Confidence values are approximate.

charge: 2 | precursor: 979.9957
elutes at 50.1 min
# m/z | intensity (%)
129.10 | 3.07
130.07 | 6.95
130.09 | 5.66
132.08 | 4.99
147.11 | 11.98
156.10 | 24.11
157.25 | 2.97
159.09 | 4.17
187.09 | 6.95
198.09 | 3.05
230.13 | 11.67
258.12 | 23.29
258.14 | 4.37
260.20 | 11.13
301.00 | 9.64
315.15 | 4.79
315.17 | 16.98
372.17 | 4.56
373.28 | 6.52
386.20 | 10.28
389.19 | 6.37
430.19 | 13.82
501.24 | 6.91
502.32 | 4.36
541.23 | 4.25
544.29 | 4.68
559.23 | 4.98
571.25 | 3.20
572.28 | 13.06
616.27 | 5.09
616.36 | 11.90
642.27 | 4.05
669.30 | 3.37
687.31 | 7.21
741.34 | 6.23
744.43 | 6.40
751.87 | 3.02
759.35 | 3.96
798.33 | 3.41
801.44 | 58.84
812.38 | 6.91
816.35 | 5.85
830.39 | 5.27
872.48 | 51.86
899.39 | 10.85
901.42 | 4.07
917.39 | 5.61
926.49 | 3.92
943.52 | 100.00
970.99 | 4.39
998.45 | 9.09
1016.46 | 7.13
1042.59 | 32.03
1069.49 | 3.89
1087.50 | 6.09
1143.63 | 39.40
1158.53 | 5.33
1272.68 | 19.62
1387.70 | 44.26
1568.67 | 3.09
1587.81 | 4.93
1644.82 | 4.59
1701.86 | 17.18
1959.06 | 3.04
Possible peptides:
1. AWGGK[Lactyl]DETVAAGQNELLK - highly likely
PTMs: lactylation on K5; Elemental formula: C85H135N23O30; Calculated monoisotopic mass: 1957.9745 Da; Explained intensity: 82%; Protein match: Fructose-bisphosphate aldolase (LOC113208513, A0A6J1SS56); Precursor neutral mass: 1957.977 Da
Peak labels:
129.10,y1-H2O
130.09,y1-NH3
147.11,y1
159.09,imm W
230.13,a2
258.12,b2
258.14,int. GK[Lactyl]
260.20,y2
315.15,b3
315.17,int. GGK[Lactyl]
372.17,b4
373.28,y3
430.19,int. GGK[Lactyl]D
501.24,int. WGGK[Lactyl]
502.32,y4
544.29,a5
572.28,b5
616.36,y5
669.30,b6-H2O
687.31,b6
744.43,y6
798.33,b7-H2O
801.44,y7
816.35,b7
872.48,y8
899.39,b8-H2O
917.39,b8
926.49,y9-NH3
943.52,y9
970.99,prec-H2O++
998.45,b9-H2O
1016.46,b9
1042.59,y10
1069.49,b10-H2O
1087.50,b10
1143.63,y11
1158.53,b11
1272.68,y12
1387.70,y13
1587.81,y14
1701.86,y16

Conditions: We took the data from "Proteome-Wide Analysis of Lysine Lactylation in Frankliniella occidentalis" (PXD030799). Sample species: Frankliniella sp. BIOUG14947-G11. Sample conditions: material: whole insect; extract: anti-lactyllysine immunoaffinity enrichment. Proteins were cut into peptides with trypsin. Mass spectrometer Q Exactive HF, fragmentation HCD.